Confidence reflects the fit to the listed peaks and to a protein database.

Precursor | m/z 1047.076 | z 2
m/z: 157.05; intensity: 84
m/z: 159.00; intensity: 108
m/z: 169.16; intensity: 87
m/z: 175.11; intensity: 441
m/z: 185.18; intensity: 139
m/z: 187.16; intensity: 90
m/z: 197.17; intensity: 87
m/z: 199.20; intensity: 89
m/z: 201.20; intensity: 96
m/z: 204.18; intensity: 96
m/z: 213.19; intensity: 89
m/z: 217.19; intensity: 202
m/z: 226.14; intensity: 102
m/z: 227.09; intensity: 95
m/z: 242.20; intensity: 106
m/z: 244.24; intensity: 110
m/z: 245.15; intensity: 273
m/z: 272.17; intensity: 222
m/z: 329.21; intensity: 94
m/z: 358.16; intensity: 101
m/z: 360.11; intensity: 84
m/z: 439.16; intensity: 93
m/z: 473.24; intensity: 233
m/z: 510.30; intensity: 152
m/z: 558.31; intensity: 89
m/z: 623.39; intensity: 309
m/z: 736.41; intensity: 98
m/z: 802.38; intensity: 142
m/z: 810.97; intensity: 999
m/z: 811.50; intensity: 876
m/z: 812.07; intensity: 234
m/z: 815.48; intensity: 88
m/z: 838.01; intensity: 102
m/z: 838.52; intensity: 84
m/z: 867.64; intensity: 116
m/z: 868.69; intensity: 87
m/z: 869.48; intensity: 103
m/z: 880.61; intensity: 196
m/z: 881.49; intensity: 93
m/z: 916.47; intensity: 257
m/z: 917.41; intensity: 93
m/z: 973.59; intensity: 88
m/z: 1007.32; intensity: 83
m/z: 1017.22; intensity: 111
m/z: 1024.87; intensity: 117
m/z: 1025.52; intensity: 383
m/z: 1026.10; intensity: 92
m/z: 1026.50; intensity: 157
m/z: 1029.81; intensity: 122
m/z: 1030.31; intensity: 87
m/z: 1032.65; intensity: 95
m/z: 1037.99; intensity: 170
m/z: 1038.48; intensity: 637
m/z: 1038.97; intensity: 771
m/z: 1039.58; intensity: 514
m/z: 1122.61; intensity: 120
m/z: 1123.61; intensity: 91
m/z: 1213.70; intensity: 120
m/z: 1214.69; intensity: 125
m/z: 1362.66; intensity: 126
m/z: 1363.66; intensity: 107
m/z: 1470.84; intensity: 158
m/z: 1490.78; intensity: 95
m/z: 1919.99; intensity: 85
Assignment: MLLDIKTRLEQEIATYR [very strong]
PTMs: none; Theoretical neutral mass: 2092.1351 Da; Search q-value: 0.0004; Measured neutral mass: 2092.137 Da
Fragment annotation: [(157.05, "y1-H2O"), (175.11, "y1"), (217.19, "a2"), (245.15, "b2"), (358.16, "b3"), (439.16, "y3"), (473.24, "b4"), (510.30, "y4"), (558.31, "a5"), (623.39, "y5"), (810.97, "y13 2+"), (815.48, "b7"), (880.61, "y7"), (881.49, "y7 iso1"), (1038.48, "precursor-H2O 2+"), (1038.97, "precursor-NH3 2+"), (1122.61, "y9"), (1123.61, "y9 iso1"), (1213.70, "b10"), (1362.66, "y11-NH3"), (1363.66, "y11-NH3 iso1"), (1470.84, "b12"), (1490.78, "y12-NH3")]

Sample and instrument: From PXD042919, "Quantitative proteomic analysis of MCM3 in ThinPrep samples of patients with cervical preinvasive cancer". This sample is of Homo sapiens origin. Sample details: material: cervical cytology cells (ThinPrep liquid-based sample); method: Orbitrap Fusion Lumos, DDA. Protein cleavage by trypsin. Expect fragment mass errors of up to 0.5 m/z.